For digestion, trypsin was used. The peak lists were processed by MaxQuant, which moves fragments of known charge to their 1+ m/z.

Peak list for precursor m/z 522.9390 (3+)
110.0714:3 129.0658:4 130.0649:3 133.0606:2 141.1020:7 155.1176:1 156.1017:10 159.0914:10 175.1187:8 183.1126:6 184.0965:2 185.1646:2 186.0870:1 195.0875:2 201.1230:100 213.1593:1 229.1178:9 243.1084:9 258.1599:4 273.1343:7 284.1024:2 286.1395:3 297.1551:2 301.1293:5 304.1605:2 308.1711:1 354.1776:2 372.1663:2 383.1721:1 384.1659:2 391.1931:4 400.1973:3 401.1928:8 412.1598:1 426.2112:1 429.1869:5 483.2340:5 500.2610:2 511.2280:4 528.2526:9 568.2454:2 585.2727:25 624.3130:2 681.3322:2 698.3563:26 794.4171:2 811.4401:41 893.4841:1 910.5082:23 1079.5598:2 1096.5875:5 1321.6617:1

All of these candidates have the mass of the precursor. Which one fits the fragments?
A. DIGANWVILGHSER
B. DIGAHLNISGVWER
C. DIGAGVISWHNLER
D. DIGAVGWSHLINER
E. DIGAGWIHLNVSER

Answer: A, DIGANWVILGHSER.

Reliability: secure, 99%
Peak identities: 110.0714 -> immonium H | 129.0658 -> internal GA | 159.0914 -> immonium W | 175.1187 -> y1 | 185.1646 -> internal VI-CO | 186.0870 -> internal AN | 195.0875 -> internal GH | 201.1230 -> a2 | 213.1593 -> internal VI | 229.1178 -> b2 | 243.1084 -> internal GAN | 273.1343 -> internal NW-CO | 286.1395 -> b3 | 301.1293 -> internal NW | 304.1605 -> y2 | 308.1711 -> internal LGH | 372.1663 -> internal ANW | 391.1931 -> y3 | 400.1973 -> internal NWV | 429.1869 -> internal GANW | 511.2280 -> y4-NH3 | 528.2526 -> y4 | 568.2454 -> y5-NH3 | 585.2727 -> y5 | 681.3322 -> y6-NH3 | 698.3563 -> y6 | 794.4171 -> y7-NH3 | 811.4401 -> y7 | 893.4841 -> y8-NH3 | 910.5082 -> y8 | 1079.5598 -> y9-NH3 | 1096.5875 -> y9 | 1321.6617 -> y12-NH3